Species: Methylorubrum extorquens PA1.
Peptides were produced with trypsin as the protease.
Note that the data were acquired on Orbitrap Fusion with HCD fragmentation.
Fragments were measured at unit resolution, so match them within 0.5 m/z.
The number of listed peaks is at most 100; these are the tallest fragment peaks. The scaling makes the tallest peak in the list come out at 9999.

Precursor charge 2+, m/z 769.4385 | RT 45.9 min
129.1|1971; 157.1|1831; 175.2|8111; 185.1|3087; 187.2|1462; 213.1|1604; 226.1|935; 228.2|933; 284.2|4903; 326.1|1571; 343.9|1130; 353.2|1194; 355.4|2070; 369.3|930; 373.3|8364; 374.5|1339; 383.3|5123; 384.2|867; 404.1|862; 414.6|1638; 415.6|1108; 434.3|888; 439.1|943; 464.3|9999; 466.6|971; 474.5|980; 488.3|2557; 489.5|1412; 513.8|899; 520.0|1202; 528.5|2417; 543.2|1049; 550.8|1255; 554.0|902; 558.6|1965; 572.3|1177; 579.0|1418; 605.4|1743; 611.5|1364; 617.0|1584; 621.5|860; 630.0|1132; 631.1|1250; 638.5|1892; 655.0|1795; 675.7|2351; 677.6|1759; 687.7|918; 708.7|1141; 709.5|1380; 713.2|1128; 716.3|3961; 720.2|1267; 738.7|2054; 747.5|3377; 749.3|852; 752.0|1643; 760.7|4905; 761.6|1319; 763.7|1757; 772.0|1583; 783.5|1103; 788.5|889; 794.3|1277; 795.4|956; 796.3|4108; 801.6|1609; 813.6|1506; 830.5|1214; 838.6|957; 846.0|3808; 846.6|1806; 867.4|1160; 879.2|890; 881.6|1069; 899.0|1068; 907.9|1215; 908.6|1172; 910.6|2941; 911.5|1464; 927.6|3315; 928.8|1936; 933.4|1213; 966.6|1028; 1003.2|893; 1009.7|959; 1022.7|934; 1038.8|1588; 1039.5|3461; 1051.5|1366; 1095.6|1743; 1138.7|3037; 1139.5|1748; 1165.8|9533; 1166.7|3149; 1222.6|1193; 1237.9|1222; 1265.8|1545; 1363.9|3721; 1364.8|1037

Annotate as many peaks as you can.
- 175.2: y1
- 373.3: y3
- 488.3: y4
- 830.5: y7
- 927.6: y8
- 464.3: y8^2+
- 677.6: y12^2+
- 713.2: y13^2+
- 185.1: b2
- 284.2: b3
- 383.3: b4
- 611.5: b6
- 1165.8: b11
- 1363.9: b13
- 1039.5: y9-NH3
- 747.5: b8-H2O
- 157.1: a2 or y1-H2O
- 355.4: a4 or y3-H2O
- 760.7: prec-H2O^2+
- 384.2: b4 13C
- 928.8: y8 13C
- 1166.7: b11 13C
- 1364.8: b13 13C

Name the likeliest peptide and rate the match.
LAVVVEPGREDVVR
Estimated probability: 99%
Runners-up: n/a

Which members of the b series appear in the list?
b2, b3, b4, b6, b11 and b13.